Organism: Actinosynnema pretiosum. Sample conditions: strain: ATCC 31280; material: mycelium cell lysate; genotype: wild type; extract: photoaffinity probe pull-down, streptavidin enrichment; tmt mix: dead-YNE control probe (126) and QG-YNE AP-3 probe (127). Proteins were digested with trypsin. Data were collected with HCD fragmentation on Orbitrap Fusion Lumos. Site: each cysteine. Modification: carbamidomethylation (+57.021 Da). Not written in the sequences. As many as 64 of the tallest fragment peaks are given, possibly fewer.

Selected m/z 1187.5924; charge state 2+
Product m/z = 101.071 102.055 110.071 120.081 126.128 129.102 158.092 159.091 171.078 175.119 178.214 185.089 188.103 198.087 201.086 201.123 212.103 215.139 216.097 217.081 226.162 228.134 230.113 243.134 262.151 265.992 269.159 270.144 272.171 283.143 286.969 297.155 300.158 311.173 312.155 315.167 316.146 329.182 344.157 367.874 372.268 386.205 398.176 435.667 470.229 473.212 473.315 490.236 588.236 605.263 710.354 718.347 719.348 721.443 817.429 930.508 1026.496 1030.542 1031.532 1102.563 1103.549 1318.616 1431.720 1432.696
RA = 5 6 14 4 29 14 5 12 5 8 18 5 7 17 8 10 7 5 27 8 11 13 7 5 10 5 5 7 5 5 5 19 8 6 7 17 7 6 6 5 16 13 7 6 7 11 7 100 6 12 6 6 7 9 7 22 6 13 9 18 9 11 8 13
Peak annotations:
102.055 imm. E
158.092 y1-NH3
175.119 y1
188.103 a2
198.087 b2-H2O
201.086 int(AE)
201.123 int(TV)
215.139 int(EL-CO)
216.097 b2
217.081 int(SE)
243.134 int(EL)
262.151 y2
297.155 b3-H2O
300.158 int(VAE)
315.167 b3
386.205 b4
473.212 y5-NH3
490.236 y5
588.236 y6-NH3
605.263 y6
718.347 y7
817.429 y8
930.508 y9
1102.563 y11
1318.616 y13
1431.720 y14
Proposed peptide: NTVAELSEVLSEGDLVIDGGNSR
Reliability: very high, 99%
Molecular formula: C98H164N28O40 | Intensity explained: 53% | Backbone bonds with an ion: 13 of 22 | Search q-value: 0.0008 | Taxon: Actinosynnema pretiosum | Order taken from the database: N1-T2, E5-V9, S11-E12, G13-D14, G19-N21